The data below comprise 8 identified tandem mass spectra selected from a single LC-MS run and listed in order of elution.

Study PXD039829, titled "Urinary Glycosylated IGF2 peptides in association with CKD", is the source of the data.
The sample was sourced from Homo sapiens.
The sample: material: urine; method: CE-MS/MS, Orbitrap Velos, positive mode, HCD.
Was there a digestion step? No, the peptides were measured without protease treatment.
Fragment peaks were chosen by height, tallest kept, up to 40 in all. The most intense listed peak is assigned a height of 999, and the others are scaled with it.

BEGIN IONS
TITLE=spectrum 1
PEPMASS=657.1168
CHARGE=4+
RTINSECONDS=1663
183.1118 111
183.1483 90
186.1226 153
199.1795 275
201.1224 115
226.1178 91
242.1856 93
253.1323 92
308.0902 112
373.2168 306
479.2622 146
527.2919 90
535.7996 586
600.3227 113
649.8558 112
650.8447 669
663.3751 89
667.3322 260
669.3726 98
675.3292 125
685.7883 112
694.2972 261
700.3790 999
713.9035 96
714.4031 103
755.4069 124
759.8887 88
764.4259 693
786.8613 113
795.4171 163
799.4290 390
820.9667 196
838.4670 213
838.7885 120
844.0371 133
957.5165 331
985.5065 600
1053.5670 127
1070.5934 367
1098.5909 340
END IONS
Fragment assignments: [(373.2168, "y6++"), (1070.5934, "y9"), (535.7996, "y9++"), (600.3227, "y10++"), (650.8447, "y11++"), (700.3790, "y12++"), (764.4259, "y13++"), (820.9667, "y14++"), (799.4290, "b7"), (985.5065, "b8"), (1098.5909, "b9"), (663.3751, "b11++"), (713.9035, "b12++"), (1053.5670, "y9-NH3"), (527.2919, "y9-NH3++"), (199.1795, "a2"), (957.5165, "a8"), (183.1118, "VT-H2O internal"), (201.1224, "VT internal"), (242.1856, "LK internal"), (714.4031, "b12++ isotope")]
Leading candidate: IIERETGWLKVTEPLDRERIAT (high)

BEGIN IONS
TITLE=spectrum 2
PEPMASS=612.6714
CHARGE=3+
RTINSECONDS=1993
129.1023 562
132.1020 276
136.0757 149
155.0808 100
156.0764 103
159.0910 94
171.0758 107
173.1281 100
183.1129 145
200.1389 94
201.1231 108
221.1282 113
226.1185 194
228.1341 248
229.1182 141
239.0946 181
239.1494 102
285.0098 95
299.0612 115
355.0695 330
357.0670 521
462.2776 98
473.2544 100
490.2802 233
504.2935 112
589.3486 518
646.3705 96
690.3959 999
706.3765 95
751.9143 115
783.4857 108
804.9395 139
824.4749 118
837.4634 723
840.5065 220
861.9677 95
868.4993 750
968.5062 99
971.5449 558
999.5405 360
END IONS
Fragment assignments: [(132.1020, "y1"), (490.2802, "y4"), (589.3486, "y5"), (690.3959, "y6"), (837.4634, "y7"), (968.5062, "y8"), (804.9395, "y15++"), (861.9677, "y16++"), (228.1341, "b2"), (868.4993, "b9"), (999.5405, "b10"), (751.9143, "b14++"), (473.2544, "y4-NH3"), (200.1389, "a2"), (840.5065, "a9"), (971.5449, "a10"), (173.1281, "TV-CO internal"), (183.1129, "TV-H2O internal"), (201.1231, "TV internal"), (504.2935, "FTVR internal")]
Leading candidate: LNIRVGGTGMFTVRMAL (very high)

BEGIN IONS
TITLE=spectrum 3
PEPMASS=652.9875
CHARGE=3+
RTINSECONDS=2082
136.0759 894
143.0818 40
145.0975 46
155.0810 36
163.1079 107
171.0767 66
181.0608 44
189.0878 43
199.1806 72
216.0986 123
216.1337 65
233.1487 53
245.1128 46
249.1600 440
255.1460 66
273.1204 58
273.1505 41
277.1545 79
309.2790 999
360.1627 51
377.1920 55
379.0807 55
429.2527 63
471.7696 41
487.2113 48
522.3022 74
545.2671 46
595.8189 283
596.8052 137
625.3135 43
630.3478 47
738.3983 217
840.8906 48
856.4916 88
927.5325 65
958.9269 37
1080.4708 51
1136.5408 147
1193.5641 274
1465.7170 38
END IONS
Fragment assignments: [(233.1487, "y2"), (738.3983, "y6"), (1136.5408, "y10"), (1193.5641, "y11"), (1465.7170, "y14"), (277.1545, "b2"), (249.1600, "a2"), (155.0810, "GP internal"), (216.0986, "SQ internal"), (216.1337, "SK internal"), (273.1204, "SQG internal"), (136.0759, "Imm-Y")]
Leading candidate: LYSQGSKGPGEDFRMATL (high)

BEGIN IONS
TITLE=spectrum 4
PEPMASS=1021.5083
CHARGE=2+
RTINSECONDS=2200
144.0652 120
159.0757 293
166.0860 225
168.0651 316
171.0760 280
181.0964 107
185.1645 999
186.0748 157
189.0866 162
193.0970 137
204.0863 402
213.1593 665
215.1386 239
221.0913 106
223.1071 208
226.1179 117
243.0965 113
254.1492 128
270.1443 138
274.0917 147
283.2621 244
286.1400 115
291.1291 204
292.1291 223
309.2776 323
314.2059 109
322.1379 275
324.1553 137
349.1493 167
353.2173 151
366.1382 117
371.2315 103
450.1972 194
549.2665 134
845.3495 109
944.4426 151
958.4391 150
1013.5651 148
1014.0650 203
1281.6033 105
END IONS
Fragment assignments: [(166.0860, "y1"), (223.1071, "y2"), (324.1553, "y3"), (1281.6033, "y11"), (213.1593, "b2"), (314.2059, "b3"), (371.2315, "b4"), (353.2173, "b4-H2O"), (185.1645, "a2"), (322.1379, "TGY internal"), (349.1493, "GYQ internal"), (450.1972, "TGYQ internal")]
Leading candidate: VLTGYQVDKNKDDELTGF (high)

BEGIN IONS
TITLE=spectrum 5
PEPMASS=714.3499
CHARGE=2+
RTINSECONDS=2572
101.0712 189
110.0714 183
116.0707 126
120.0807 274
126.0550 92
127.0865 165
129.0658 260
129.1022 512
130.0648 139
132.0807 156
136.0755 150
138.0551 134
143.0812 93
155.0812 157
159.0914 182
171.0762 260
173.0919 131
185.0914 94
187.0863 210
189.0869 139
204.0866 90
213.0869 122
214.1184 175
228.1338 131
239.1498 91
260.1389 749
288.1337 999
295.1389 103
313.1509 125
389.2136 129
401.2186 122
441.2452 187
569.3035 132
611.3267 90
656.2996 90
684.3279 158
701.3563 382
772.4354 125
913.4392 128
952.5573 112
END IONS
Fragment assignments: [(389.2136, "y3"), (701.3563, "y6"), (913.4392, "y8"), (288.1337, "b2"), (401.2186, "b3"), (684.3279, "y6-NH3"), (260.1389, "a2"), (295.1389, "PSQ-H2O internal"), (313.1509, "PSQ internal"), (441.2452, "PSQK internal"), (569.3035, "PSQKQ internal"), (101.0712, "Imm-Q"), (159.0914, "Imm-W")]
Leading candidate: TWLNPDPSQKQN (high)

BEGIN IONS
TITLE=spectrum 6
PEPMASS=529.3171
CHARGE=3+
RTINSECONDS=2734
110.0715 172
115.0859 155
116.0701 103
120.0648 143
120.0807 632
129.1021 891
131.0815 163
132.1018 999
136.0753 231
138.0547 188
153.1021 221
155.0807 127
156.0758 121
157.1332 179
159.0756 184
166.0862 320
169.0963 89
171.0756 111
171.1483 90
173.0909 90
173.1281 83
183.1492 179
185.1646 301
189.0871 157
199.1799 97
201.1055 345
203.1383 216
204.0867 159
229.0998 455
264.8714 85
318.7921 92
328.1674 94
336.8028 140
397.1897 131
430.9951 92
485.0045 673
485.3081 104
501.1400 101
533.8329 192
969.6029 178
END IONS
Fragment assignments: [(132.1018, "y1"), (203.1383, "y2"), (969.6029, "b9"), (485.3081, "b9++"), (533.8329, "b10++")]
Leading candidate: KVSLKTALQPMVSAL (high)

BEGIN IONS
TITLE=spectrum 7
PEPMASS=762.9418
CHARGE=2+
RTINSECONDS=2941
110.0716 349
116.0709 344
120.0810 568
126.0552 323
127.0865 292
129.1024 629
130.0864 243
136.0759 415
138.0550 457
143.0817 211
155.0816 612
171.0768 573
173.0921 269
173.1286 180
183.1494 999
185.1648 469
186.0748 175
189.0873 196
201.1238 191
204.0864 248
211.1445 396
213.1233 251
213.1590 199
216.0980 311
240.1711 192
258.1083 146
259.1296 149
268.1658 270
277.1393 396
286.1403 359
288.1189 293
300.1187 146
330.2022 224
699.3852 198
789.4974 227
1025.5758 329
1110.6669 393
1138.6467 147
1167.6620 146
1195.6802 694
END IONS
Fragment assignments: [(330.2022, "y3"), (213.1590, "b2"), (699.3852, "b6"), (1025.5758, "b9"), (1138.6467, "b10"), (1195.6802, "b11"), (185.1648, "a2"), (1110.6669, "a10")]
Leading candidate: VIDQSRVLNLGPIT (high)

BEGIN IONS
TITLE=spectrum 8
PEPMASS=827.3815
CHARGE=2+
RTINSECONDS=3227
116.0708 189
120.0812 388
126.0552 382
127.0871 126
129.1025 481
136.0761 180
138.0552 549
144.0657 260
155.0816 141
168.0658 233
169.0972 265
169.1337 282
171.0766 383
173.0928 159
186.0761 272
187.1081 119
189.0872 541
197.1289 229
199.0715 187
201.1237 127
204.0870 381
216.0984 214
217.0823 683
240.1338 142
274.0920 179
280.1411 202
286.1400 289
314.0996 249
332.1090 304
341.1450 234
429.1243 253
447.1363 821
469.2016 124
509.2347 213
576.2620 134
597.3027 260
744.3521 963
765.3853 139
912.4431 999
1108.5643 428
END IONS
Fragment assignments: [(576.2620, "y5"), (744.3521, "y7"), (912.4431, "y9"), (1108.5643, "y11"), (217.0823, "b2"), (332.1090, "b3"), (447.1363, "b4"), (199.0715, "b2-H2O"), (314.0996, "b3-H2O"), (429.1243, "b4-H2O"), (189.0872, "a2"), (169.0972, "PA internal"), (169.1337, "VP-CO internal"), (197.1289, "VP internal"), (240.1338, "APA internal"), (341.1450, "PAGD internal"), (469.2016, "PAGDQ internal"), (509.2347, "PAPAGD internal"), (597.3027, "PAGDQK internal")]
Leading candidate: DTDDVPVPAPAGDQKE (high)